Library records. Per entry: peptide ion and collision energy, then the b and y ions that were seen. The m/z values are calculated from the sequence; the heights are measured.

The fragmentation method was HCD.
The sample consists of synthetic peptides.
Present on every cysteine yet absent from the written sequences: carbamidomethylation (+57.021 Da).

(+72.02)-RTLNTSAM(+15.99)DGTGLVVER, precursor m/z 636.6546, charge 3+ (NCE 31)
175.119 588 y_1
304.162 49 y_2
308.195 33 y_5^2+
336.706 14 y_6^2+
408.714 3 b_7^2+
473.254 38 y_9^2+
502.298 339 y_4
568.256 3 b_10^2+
615.382 245 y_5
618.780 4 b_11^2+
658.352 23 b_5
672.404 677 y_6
676.330 126 y_13^2+
745.384 141 b_6
773.452 999 y_7
789.893 18 y_15^2+
816.421 32 b_7
840.417 26 y_16^2+
963.456 45 b_8
1092.535 16 y_10

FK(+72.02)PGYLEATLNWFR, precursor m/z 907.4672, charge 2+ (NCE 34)
175.119 351 y_1
322.187 28 y_2
348.192 168 b_2
508.267 37 y_3
622.310 71 y_4
735.394 60 y_5
820.411 91 b_13^2+
836.441 108 y_6
907.478 733 y_7
1036.521 309 y_8
1149.605 293 y_9
1312.668 83 y_10
1369.690 106 y_11
1466.743 999 y_12

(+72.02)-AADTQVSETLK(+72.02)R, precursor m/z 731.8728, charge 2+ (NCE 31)
144.066 214 b_1
175.119 378 y_1
215.103 262 b_2
330.130 390 b_3
375.235 128 y_2
431.177 393 b_4
488.319 116 y_3
516.788 9 y_8^2+
559.236 73 b_5
567.312 27 y_9^2+
589.367 279 y_4
658.304 132 b_6
660.344 49 y_11^2+
718.409 189 y_5
745.336 4 b_7
805.441 999 y_6
874.379 7 b_8
904.510 564 y_7
1032.568 235 y_8
1133.616 91 y_9
1248.643 51 y_10
1288.627 5 b_11
1319.680 10 y_11